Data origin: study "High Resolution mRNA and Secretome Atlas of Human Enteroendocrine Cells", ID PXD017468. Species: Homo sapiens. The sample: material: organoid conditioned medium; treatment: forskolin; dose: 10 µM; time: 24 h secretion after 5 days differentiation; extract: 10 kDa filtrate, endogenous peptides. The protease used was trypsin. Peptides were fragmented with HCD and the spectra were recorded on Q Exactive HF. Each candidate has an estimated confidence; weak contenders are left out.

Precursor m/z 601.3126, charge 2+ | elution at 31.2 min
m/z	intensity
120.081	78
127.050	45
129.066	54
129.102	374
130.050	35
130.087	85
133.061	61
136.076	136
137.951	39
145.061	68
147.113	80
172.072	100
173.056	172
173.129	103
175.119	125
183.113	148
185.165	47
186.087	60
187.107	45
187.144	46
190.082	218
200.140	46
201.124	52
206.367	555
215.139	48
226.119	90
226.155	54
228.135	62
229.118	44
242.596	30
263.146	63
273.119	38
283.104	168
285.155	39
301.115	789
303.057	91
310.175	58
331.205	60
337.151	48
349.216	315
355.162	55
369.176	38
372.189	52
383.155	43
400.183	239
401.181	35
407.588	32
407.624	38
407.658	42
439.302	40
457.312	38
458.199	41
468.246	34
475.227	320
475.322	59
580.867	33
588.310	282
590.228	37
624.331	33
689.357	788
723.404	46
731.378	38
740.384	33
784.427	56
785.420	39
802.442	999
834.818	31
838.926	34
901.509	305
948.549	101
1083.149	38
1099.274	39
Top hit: DGQVITIGNER [high, 99%]
Molecular formula: C49H84N16O19; Monoisotopic mass: 1200.6099 Da; Mass error: +0.7 ppm; Cleavages seen: 8 of 10; Order taken from the database: D1-G2, N9-E10
Peak annotations: y1 (175.12), y4 (475.23), y5 (588.31), y6 (689.36), y7 (802.44), y8 (901.51), b2 (173.06), b3 (301.12), b4 (400.18), b8 (784.43), y3-NH3 (401.18), y4-NH3 (458.20), y7-NH3 (785.42), b3-H2O (283.10), b4-NH3 (383.16), a2 (145.06), a3 (273.12), a4 (372.19), int GN (172.07), int GQ (186.09), int IT-CO (187.14), int QV-CO (200.14), int IT (215.14), int QV (228.14), int GQV (285.16)